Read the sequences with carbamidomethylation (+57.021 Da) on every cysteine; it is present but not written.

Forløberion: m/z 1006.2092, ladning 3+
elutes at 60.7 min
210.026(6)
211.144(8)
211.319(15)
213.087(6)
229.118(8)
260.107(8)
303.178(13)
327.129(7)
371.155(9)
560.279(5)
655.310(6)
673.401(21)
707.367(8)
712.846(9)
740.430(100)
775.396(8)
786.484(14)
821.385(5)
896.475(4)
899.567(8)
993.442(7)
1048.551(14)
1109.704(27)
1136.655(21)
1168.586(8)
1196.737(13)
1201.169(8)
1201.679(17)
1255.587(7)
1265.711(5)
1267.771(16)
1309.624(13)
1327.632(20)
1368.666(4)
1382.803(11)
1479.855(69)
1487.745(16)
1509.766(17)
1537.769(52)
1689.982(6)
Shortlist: {"EVMQQEPDRITPIPN[Deamidated]ASPLLLGTINLR": "98%"}
Mods: deamidation on N15 | Elemental formula: C132H222N36O42S | Monoisotopic mass: 3015.6063 Da | Precursor error: -0.2 ppm | Matched intensity: 78% | Backbone bonds with an ion: 13 of 26 | From protein: Slr1043 protein (slr1043, P73007) | Location: 56-82 | Taxon: Synechocystis sp. | Neutral mass: 3015.606 Da
What each peak is: 211.144 (internal-PI), 213.087 (internal-PD), 229.118 (b2), 260.107 (internal-MQ), 371.155 (internal-PN[Deamidated]AS), 655.310 (b11-H2O++), 673.401 (y6), 712.846 (b12++), 740.430 (y14++), 786.484 (y7), 899.567 (y8), 1109.704 (y10), 1136.655 (y21++), 1196.737 (y11), 1201.169 (y22++), 1201.679 (y22++ 13C), 1267.771 (y12), 1309.624 (b11-H2O), 1327.632 (b11), 1382.803 (y13), 1479.855 (y14), 1509.766 (a13), 1537.769 (b13), 1689.982 (y16)

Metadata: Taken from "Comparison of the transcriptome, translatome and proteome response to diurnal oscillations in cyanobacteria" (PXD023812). The sample was prepared from Synechocystis sp. PCC 6803 substr. GT-I. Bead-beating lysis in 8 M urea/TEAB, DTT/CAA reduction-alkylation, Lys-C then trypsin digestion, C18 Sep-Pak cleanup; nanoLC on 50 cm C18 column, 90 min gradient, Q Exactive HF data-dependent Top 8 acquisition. Experimental condition: strain: PCC 6803 substrain GT-I; material: cells; medium: BG-11; setting: turbidostat photobioreactor, artificial day-night light regime, 7% CO2. Peptides were generated by digestion with trypsin. Which instrument and fragmentation? Q Exactive HF and HCD.